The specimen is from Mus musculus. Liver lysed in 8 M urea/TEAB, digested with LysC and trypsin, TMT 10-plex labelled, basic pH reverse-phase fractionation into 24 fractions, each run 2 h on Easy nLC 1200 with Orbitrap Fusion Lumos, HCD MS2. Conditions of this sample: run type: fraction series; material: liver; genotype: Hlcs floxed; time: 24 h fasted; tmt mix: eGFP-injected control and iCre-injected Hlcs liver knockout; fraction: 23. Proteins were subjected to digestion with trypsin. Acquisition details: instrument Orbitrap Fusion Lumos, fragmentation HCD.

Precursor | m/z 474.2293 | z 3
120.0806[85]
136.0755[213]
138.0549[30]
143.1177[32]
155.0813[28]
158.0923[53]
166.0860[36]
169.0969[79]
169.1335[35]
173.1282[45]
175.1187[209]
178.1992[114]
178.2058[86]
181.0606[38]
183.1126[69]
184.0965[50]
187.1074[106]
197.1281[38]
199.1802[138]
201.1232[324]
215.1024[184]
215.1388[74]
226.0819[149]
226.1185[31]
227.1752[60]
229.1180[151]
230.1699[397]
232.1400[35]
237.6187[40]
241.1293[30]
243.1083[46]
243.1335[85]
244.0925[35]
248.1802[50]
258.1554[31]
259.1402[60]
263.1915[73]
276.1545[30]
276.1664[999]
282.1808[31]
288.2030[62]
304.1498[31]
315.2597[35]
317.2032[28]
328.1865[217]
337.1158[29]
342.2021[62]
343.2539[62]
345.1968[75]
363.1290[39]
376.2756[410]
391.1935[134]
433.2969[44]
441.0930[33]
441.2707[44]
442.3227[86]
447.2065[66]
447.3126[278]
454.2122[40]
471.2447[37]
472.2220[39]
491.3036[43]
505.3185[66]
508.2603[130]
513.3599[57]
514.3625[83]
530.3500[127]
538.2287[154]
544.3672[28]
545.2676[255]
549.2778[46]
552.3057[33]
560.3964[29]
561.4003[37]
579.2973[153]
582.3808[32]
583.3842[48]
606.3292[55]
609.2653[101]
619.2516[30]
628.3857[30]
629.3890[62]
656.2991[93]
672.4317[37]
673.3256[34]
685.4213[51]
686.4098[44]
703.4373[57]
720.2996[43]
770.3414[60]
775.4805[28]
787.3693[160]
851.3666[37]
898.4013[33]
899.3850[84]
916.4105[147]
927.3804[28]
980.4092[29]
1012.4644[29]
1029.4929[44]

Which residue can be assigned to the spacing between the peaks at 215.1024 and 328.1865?
The spacing comes out at 113.0841. That corresponds to leucine or isoleucine (L/I), residue mass 113.0841.

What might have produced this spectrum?
VDILENQAM[+15.9949]DTR (confidence 0.99)

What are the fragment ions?
y1 +R: 175.1187
y2 +T: 276.1664
y3 +D: 391.1935
y4 +M[+15.9949]: 538.2287
y5 +A: 609.2653
y7 +NQ: 851.3666
y8 +E: 980.4092
b2 +VD: 215.1024
b3 +I: 328.1865
b4 +L: 441.2707
y1-NH3: 158.0923
y2-H2O: 258.1554
y2-NH3: 259.1402
y5-CH4SO: 545.2676
y6-CH4SO: 673.3256
y6-NH3: 720.2996
y7-CH4SO: 787.3693
y8-CH4SO: 916.4105
y9-CH4SO: 1029.4929
b5-H2O: 552.3057
a2: 187.1074
DIL internal: 342.2021
DILE internal: 471.2447

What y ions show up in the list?
y1, y2, y3, y4, y5, y7 and y8.

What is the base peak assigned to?
Peak m/z 276.1664 -> y2: the last 2 residues (TR), charge 1+.

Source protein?
Glutathione S-transferase Mu 2 (Gstm2, P15626), residues 97 to 108.